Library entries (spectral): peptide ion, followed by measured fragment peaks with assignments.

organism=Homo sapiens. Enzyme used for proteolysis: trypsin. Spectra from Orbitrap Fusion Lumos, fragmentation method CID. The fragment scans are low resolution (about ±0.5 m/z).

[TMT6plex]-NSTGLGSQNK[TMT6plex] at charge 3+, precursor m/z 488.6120
482.5 100%
476.9 65%
608.6 59%
478.7 48% b8-H2O++
653.1 44%
473.3 32% y2-NH3
248.3 31%
476.0 30%
376.1 22% y1
423.5 22%
481.3 20%
568.8 19%
654.0 18%
570.8 18%
544.5 18%
654.9 17%
598.6 16%
472.3 16% y2-H2O
617.5 13%
479.8 13%
414.6 13%
702.2 13%
474.8 12%
309.6 12%
464.6 11%
456.7 11%
470.2 11%
536.7 10%
548.6 10%
230.4 10%
471.1 10%
381.6 9% y5++
527.3 9%
433.0 9%
759.3 9% b6
466.4 9%
467.2 9%
380.2 8% b6++
477.7 8%
521.7 8%
618.4 7%
660.5 7%
545.3 7%
554.4 7%
515.0 7%
600.1 6%
436.6 6%
552.8 6%
566.4 6%
353.0 6%
846.3 6%
344.4 6%
444.7 6%
401.0 6%
431.1 6% b2
351.6 6%
465.6 6%
535.8 6%
599.4 6%
644.6 6%
457.7 6%
454.6 6%
587.2 5%
530.7 5%
Match confidence: confident, 98%